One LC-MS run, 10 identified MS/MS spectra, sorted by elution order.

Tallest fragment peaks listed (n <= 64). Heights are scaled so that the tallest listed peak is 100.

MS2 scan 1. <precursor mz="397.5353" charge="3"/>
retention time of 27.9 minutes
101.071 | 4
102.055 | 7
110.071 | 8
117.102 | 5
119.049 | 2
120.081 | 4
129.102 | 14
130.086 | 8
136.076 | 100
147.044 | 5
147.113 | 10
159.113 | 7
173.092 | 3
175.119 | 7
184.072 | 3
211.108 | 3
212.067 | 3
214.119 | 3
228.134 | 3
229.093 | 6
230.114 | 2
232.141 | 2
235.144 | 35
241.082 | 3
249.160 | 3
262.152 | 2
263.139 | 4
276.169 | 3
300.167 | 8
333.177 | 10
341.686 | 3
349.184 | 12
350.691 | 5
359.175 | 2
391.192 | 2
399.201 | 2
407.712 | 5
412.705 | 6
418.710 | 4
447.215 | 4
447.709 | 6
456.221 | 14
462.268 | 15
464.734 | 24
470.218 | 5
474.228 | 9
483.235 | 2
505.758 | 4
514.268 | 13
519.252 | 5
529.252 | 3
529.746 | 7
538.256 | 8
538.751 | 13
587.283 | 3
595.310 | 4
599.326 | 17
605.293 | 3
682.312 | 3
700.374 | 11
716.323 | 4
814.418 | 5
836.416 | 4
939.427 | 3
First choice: YVNNTHLSSR
Estimated probability: 99%
PTMs: none
Formula: C50H79N17O17
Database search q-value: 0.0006
Measured neutral mass: 1189.584 Da
Residues the ladder does not order: none
Assignments:
mz,ion
175.119,y1
262.152,y2
349.184,y3
462.268,y4
599.326,y5
300.167,y5²⁺
700.374,y6
350.691,y6²⁺
814.418,y7
407.712,y7²⁺
464.734,y8²⁺
514.268,y9²⁺
263.139,b2
341.686,y6-H2O²⁺
399.201,y7-NH3²⁺
505.758,y9-NH3²⁺
359.175,b3-H2O
412.705,b7-H2O²⁺
456.221,b8-H2O²⁺
235.144,a2
214.119,int VN
229.093,int NN
110.071,immonium H
136.076,immonium Y

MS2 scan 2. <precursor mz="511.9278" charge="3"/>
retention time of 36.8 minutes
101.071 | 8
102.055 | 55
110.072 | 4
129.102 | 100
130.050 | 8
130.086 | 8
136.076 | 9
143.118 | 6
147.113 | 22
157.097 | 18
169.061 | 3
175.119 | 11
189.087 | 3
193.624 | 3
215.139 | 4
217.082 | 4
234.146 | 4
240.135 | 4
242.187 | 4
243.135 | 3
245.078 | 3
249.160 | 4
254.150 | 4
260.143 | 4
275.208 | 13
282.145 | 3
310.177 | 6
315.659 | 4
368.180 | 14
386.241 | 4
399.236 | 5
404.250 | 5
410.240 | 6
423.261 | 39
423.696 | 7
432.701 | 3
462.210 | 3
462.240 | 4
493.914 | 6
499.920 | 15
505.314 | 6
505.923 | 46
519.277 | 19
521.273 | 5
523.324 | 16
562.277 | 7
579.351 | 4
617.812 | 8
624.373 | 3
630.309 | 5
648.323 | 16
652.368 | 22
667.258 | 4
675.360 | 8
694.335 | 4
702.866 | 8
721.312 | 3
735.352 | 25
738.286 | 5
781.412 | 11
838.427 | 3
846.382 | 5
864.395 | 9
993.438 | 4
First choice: EGLKLEETDDEKK
Estimated probability: 99%
PTMs: none
Formula: C64H108N16O27
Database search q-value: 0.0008
Measured neutral mass: 1532.762 Da
Residues the ladder does not order: G2-L3, K4-L5, T8-D9
Assignments:
mz,ion
147.113,y1
275.208,y2
404.250,y3
519.277,y4
260.143,y4²⁺
735.352,y6
368.180,y6²⁺
864.395,y7
432.701,y7²⁺
993.438,y8
617.812,y10²⁺
702.866,y12²⁺
694.335,b12²⁺
129.102,y1-H2O
130.086,y1-NH3
386.241,y3-H2O
193.624,y3-H2O²⁺
846.382,y7-H2O
423.696,y7-H2O²⁺
169.061,b2-H2O
282.145,b3-H2O
410.240,b4-H2O
523.324,b5-H2O
652.368,b6-H2O
781.412,b7-H2O
102.055,a1
505.923,parent-H2O³⁺
189.087,int TD-CO
215.139,int LE-CO
217.082,int TD
242.187,int LK
243.135,int LE
245.078,int DE

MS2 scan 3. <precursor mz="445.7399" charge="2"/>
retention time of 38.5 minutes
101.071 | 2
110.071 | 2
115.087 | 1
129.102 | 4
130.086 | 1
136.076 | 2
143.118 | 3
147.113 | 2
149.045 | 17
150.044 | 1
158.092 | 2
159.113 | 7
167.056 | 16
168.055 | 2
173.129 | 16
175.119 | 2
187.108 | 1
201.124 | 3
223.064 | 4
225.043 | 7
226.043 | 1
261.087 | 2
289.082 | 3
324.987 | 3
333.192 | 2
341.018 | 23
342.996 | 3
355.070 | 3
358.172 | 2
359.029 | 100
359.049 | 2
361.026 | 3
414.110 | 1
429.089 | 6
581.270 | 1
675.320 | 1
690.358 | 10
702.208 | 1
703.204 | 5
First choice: TVTQQWK
Estimated probability: 90%
PTMs: none
Formula: C40H63N11O12
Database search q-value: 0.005
Measured neutral mass: 889.465 Da
Residues the ladder does not order: T1-V2, T3-Q5
Assignments:
mz,ion
147.113,y1
333.192,y2
690.358,y5
201.124,b2
129.102,y1-H2O
130.086,y1-NH3
173.129,a2
101.071,immonium Q

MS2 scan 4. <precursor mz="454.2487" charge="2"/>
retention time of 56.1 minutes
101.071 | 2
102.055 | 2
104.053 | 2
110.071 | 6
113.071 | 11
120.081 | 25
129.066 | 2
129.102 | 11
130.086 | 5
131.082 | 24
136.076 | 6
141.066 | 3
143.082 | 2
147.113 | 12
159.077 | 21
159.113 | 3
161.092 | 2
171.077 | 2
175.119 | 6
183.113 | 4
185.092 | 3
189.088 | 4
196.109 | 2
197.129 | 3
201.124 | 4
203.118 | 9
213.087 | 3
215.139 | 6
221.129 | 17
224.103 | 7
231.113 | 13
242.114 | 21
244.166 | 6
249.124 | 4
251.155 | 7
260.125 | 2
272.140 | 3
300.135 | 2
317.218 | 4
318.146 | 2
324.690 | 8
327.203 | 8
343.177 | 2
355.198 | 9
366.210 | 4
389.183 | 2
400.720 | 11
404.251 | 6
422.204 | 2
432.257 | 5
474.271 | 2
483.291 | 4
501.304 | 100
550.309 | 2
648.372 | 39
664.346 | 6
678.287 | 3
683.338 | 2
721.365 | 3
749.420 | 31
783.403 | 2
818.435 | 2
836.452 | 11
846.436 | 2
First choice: ASTFPSGIK
Estimated probability: 99%
PTMs: none
Formula: C41H66N10O13
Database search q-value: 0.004
Measured neutral mass: 906.483 Da
Residues the ladder does not order: G7-I8
Assignments:
mz,ion
147.113,y1
317.218,y3
404.251,y4
501.304,y5
251.155,y5²⁺
648.372,y6
324.690,y6²⁺
749.420,y7
836.452,y8
159.077,b2
260.125,b3
129.102,y1-H2O
130.086,y1-NH3
483.291,y5-H2O
366.210,y7-H2O²⁺
818.435,y8-H2O
141.066,b2-H2O
242.114,b3-H2O
389.183,b4-H2O
131.082,a2
161.092,int ST-CO
171.077,int ST-H2O
185.092,int PS
189.088,int ST
221.129,int TF-CO
231.113,int TF-H2O
249.124,int TF
355.198,int PSGI
120.081,immonium F

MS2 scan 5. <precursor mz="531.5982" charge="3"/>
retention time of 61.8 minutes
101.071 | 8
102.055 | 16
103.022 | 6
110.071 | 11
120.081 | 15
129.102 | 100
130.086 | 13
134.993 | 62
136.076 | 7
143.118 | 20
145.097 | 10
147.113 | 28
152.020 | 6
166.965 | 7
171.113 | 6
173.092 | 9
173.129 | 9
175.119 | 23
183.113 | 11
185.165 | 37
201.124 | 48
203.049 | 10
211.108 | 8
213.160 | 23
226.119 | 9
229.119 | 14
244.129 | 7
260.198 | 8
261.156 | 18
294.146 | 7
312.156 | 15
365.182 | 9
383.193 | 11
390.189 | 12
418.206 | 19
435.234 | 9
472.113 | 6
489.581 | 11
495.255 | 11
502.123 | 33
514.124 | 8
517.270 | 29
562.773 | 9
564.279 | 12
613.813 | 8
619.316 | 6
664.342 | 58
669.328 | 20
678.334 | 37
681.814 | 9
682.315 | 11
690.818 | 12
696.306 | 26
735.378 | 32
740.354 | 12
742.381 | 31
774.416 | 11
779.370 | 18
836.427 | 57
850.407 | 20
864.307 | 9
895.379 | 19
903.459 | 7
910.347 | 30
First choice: IVEDLKDESEPYR
Estimated probability: 99%
PTMs: none
Formula: C69H109N17O26
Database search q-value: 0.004
Measured neutral mass: 1591.773 Da
Residues the ladder does not order: E3-K6, D7-S9, P11-Y12
Assignments:
mz,ion
175.119,y1
435.234,y3
564.279,y4
895.379,y7
690.818,y11²⁺
740.354,y12²⁺
213.160,b2
418.206,y3-NH3
681.814,y11-H2O²⁺
185.165,a2
102.055,immonium E
136.076,immonium Y
682.315,y11-H2O²⁺ 13C

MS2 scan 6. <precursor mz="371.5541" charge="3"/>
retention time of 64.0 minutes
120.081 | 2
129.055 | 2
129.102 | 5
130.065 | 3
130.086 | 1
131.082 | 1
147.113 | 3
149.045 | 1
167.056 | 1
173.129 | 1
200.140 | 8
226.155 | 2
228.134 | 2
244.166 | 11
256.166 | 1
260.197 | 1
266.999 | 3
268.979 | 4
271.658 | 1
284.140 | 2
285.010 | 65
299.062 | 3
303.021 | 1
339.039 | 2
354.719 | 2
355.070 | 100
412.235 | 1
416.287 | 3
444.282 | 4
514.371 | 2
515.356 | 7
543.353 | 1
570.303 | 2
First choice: GTKPWVSLPK
Estimated probability: 90%
PTMs: none
Formula: C53H85N13O13
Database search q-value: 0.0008
Measured neutral mass: 1111.640 Da
Residues the ladder does not order: G1-W5, S7-L8
Assignments:
mz,ion
147.113,y1
244.166,y2
444.282,y4
543.353,y5
570.303,b5
129.102,y1-H2O
130.086,y1-NH3
226.155,y2-H2O
131.082,a2

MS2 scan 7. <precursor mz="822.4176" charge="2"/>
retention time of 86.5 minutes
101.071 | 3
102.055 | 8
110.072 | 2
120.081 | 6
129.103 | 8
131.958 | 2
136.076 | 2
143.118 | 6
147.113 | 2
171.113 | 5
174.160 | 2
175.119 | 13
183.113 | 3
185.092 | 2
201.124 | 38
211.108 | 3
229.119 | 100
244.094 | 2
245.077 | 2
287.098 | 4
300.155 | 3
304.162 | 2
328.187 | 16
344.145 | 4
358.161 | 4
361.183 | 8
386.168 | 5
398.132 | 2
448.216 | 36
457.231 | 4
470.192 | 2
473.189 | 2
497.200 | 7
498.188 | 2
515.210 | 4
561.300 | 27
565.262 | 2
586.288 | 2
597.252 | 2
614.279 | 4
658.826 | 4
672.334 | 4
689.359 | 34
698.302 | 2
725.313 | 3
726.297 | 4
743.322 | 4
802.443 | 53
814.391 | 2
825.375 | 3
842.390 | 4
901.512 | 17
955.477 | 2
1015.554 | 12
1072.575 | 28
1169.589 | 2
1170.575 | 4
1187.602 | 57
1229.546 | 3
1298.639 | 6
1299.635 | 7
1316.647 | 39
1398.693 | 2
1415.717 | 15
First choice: VEVEDGNVLQISGER
Estimated probability: 99%
PTMs: none
Formula: C68H114N20O27
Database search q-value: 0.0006
Measured neutral mass: 1642.821 Da
Residues the ladder does not order: V1-E2
Assignments:
mz,ion
175.119,y1
304.162,y2
361.183,y3
448.216,y4
561.300,y5
689.359,y6
802.443,y7
901.512,y8
1015.554,y9
1072.575,y10
1187.602,y11
1316.647,y12
658.826,y12²⁺
1415.717,y13
229.119,b2
328.187,b3
457.231,b4
743.322,b7
842.390,b8
955.477,b9
672.334,y6-NH3
1169.589,y11-H2O
1170.575,y11-NH3
1298.639,y12-H2O
1398.693,y13-NH3
211.108,b2-H2O
725.313,b7-H2O
726.297,b7-NH3
201.124,a2
814.391,a8
245.077,int ED
287.098,int DGN
344.145,int VED
358.161,int EVE
386.168,int DGNV
473.189,int EVED
101.071,immonium Q
102.055,immonium E
1299.635,y12-H2O 13C

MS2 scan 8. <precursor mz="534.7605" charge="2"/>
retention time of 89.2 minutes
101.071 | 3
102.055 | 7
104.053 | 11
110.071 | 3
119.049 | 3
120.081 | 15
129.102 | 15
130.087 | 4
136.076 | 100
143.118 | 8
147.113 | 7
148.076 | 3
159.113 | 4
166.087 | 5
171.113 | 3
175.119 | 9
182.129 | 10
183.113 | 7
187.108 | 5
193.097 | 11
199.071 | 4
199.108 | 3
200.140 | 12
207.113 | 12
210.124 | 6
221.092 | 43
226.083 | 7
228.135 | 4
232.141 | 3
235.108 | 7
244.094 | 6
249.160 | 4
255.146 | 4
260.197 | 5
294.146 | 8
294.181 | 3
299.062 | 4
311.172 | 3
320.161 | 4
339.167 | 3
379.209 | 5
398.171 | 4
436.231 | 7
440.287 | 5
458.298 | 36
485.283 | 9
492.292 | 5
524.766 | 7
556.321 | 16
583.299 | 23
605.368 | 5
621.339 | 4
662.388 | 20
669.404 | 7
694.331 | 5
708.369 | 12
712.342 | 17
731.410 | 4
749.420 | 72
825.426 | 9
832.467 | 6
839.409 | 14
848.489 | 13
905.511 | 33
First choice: ENLEFNFR
Estimated probability: 90%
PTMs: none
Formula: C48H69N13O15
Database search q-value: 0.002
Measured neutral mass: 1067.506 Da
Residues the ladder does not order: E1-N2, N6-F7
Assignments:
mz,ion
175.119,y1
436.231,y3
583.299,y4
712.342,y5
825.426,y6
244.094,b2
694.331,y5-H2O
226.083,b2-H2O
339.167,b3-H2O
102.055,a1
120.081,immonium F

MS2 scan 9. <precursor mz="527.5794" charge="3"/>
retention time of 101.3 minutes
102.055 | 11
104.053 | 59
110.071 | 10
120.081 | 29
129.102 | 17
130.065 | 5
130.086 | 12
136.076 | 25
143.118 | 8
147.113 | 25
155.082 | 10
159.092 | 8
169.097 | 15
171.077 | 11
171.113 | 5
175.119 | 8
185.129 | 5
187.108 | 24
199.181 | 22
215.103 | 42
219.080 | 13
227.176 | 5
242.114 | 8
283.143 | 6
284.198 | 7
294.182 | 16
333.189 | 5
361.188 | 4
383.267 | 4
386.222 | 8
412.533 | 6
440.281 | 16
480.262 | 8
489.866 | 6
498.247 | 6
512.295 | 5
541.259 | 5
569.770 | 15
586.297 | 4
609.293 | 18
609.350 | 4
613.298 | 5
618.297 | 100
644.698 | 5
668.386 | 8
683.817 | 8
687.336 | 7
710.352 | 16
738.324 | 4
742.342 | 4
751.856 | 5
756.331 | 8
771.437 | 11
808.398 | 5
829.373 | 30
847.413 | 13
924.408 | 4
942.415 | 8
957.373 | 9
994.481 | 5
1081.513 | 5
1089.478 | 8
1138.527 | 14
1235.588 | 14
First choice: VDMPGSFHTEWFK
Estimated probability: 99%
PTMs: none
Formula: C74H101N17O20S
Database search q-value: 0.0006
Measured neutral mass: 1579.716 Da
Residues the ladder does not order: V1-D2, T9-E10
Assignments:
mz,ion
147.113,y1
294.182,y2
480.262,y3
710.352,y5
847.413,y6
994.481,y7
1081.513,y8
541.259,y8²⁺
1138.527,y9
569.770,y9²⁺
1235.588,y10
618.297,y10²⁺
412.533,y10³⁺
683.817,y11²⁺
215.103,b2
129.102,y1-H2O
130.086,y1-NH3
187.108,a2
155.082,int PG
242.114,int PGS
102.055,immonium E
104.053,immonium M
110.071,immonium H
120.081,immonium F
159.092,immonium W

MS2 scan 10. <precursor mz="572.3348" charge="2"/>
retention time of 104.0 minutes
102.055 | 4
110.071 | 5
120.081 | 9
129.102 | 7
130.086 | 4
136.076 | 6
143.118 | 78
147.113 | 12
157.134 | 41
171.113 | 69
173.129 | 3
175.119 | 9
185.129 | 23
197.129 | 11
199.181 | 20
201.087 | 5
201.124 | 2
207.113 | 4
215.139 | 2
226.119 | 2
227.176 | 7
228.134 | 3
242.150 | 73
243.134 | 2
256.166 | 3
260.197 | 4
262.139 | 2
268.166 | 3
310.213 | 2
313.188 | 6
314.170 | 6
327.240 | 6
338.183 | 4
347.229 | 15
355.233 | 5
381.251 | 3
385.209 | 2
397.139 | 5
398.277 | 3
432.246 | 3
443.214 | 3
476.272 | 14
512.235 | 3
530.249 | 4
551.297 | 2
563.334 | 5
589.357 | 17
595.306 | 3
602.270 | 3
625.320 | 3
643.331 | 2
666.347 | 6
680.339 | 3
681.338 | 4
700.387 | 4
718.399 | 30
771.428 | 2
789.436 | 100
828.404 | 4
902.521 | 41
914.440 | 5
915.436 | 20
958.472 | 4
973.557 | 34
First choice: GLALAEIESLK
Estimated probability: 99%
PTMs: none
Formula: C51H90N12O17
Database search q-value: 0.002
Measured neutral mass: 1142.655 Da
Residues the ladder does not order: G1-L2
Assignments:
mz,ion
147.113,y1
260.197,y2
347.229,y3
476.272,y4
589.357,y5
718.399,y6
789.436,y7
902.521,y8
973.557,y9
171.113,b2
242.150,b3
355.233,b4
129.102,y1-H2O
130.086,y1-NH3
700.387,y6-H2O
771.428,y7-H2O
143.118,a2
327.240,a4
563.334,parent-H2O²⁺
157.134,int LA-CO
173.129,int SL-CO
185.129,int LA
201.087,int AE
201.124,int SL
215.139,int EI-CO
243.134,int EI
256.166,int ALA
314.170,int LAE
385.209,int ALAE
443.214,int AEIE
102.055,immonium E

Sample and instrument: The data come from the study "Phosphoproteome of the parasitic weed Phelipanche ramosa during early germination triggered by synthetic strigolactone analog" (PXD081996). Sample conditions: organism: Phelipanche ramosa; material: seeds. The sample was digested using trypsin. Data were collected with HCD fragmentation on Orbitrap Exploris 240.